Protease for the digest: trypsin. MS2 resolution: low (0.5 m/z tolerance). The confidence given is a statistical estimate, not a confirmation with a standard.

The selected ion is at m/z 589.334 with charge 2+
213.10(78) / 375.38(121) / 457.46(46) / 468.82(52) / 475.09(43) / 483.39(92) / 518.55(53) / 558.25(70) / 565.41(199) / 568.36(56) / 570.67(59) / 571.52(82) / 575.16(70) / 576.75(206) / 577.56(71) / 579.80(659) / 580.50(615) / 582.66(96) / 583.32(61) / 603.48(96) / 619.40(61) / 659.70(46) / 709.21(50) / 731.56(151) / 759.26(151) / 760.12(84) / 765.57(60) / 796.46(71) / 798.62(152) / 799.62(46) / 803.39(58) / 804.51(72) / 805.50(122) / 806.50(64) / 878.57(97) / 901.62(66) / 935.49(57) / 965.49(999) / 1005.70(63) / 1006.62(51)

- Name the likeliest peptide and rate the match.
    IVSFQDLTVR 0.99

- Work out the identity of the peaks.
  b2 = 213.10, y3 = 375.38, y8^2+ = 483.39, b5-17 = 558.25, precursor-18^2+ = 580.50, y5 = 603.48, y6 = 731.56, b7 = 803.39, y7 = 878.57, y8 = 965.49